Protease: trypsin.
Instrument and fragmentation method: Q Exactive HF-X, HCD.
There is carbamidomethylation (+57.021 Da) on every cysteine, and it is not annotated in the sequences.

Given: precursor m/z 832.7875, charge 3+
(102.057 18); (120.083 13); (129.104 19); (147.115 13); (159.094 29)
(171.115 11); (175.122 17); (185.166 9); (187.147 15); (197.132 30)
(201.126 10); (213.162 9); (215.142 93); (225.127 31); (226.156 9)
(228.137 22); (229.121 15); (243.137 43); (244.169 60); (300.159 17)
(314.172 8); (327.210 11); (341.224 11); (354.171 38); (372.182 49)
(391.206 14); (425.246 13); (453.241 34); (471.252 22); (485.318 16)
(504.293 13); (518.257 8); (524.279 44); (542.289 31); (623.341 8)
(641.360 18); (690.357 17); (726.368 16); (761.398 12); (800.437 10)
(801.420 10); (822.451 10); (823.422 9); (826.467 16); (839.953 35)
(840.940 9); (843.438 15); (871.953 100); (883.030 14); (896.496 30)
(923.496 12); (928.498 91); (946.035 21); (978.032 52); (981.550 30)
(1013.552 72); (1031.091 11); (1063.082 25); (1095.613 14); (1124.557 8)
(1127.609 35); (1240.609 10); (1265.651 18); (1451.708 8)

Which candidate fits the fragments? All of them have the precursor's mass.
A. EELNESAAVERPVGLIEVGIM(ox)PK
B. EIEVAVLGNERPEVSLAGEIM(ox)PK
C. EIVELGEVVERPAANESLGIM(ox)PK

Option B. Ion matches (b and y): 6 for A, 18 for B and 10 for C.

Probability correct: 99%
Fragment matches:
ion	m/z
y16^2+	871.953
a2	215.142
y17^2+	928.498
y19^2+	1013.552
y2	244.169
y18^2+	978.032
b3	372.182
b5-18	524.279
b2	243.137
b3-18	354.171
y21^2+	1127.609
y16-64^2+	839.953
b4-18	453.241
b5	542.289
b2-18	225.127
y19-64^2+	981.550
y17-64^2+	896.496
y20^2+	1063.082
b4	471.252
y18-64^2+	946.035
y1-18	129.104
b6	641.360
a1	102.057
int EVA	300.159
y6	690.357
int EV	229.121
y15^2+	843.438
y21-64^2+	1095.613
y3	391.206
y4	504.293
y1	147.115
b18-18^2+	923.496
y7	761.398
y3-64	327.210
int VA	171.115
int AVLG	341.224
y20-64^2+	1031.091
int SL	201.126
int VL-28	185.166
y2-18	226.156
int VL	213.162